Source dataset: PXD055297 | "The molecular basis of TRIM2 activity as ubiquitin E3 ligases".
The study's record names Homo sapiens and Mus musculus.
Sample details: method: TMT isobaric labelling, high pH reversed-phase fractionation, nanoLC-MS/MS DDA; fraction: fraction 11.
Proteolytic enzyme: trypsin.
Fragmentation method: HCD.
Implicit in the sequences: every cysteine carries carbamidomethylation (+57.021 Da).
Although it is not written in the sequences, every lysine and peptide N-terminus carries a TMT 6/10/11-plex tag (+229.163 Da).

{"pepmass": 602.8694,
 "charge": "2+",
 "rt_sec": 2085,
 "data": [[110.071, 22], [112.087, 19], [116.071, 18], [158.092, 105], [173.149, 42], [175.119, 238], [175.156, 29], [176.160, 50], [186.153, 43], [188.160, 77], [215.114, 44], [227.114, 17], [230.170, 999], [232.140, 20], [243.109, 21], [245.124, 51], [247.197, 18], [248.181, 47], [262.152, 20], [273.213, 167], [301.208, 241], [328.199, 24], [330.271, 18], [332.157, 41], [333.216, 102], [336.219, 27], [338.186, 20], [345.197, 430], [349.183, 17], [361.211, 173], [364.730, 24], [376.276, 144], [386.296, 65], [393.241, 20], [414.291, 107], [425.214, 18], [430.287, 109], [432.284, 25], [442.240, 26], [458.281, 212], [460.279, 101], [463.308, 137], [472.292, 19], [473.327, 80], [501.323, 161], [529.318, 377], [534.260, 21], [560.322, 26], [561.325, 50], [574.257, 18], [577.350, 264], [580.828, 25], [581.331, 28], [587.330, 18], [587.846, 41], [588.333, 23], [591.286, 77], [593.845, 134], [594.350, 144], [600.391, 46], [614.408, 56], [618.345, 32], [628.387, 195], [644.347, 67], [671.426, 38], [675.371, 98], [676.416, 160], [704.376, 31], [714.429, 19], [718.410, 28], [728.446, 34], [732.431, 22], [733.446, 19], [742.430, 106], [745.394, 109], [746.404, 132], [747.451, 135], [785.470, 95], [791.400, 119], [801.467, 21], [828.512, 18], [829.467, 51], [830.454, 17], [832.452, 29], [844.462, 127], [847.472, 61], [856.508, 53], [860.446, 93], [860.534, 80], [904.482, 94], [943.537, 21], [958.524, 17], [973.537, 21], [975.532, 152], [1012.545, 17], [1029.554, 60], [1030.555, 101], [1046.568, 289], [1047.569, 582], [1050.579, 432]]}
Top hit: DLAVNSK (confidence 99%)
Monoisotopic mass: 1203.7229 Da
Mass error: +1.1 ppm
Intensity explained: 40%
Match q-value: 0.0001
Organism: Mus musculus
Measured neutral mass: 1203.724 Da
Residues whose order the peaks leave open: none
Peaks accounted for:
y1: 376.276
y2: 463.308
y3: 577.350
y4: 676.416
y5: 747.451
y6: 860.534
b1: 345.197
b2: 458.281
b3: 529.318
b4: 628.387
b5: 742.430
b6: 829.467
y3-NH3: 560.322
a2: 430.287
a3: 501.323
a4: 600.391
a5: 714.429
a6: 801.467
p-NH3++: 594.350
whole tag: 230.170